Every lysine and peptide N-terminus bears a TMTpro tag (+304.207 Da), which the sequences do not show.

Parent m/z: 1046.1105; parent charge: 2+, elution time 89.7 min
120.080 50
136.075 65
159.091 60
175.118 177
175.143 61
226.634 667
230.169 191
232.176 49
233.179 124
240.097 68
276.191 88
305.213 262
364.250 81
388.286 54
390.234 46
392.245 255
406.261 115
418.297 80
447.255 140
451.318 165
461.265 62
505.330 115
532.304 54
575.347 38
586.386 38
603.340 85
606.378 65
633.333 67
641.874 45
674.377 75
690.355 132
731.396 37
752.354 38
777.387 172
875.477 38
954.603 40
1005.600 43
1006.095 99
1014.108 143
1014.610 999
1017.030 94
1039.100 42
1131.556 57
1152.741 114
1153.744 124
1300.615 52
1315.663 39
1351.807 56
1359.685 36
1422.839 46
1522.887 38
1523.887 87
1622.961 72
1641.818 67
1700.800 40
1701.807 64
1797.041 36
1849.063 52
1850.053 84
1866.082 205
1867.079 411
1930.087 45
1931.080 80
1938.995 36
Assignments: 136.075 is imm Y, 175.118 is y1, 305.213 is whole tag, 406.261 is b1, 505.330 is b2, 606.378 is b3, 875.477 is b6-CH4SO, 954.603 is y5, 1014.108 is parent-CH4SO²⁺, 1152.741 is y7, 1153.744 is y7 iso1, 1522.887 is y11-CH4SO
Best match: TVTAM[Oxidation]DVVYALKR (fairly high)
Mods: oxidation on M5 | Calculated mass: 2090.2055 Da | Precursor error: +0.5 ppm | Bonds covered: 6 of 12 | Order taken from the database: A4-D6, Y9-K12

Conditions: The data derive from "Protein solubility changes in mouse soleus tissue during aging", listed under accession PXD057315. The analysed material came from Mus musculus. Experimental condition: run type: fraction series; material: soleus muscle; fraction: 30. The enzyme used for digestion was trypsin. Fragmentation was carried out by HCD, with Orbitrap Exploris 480 as the instrument.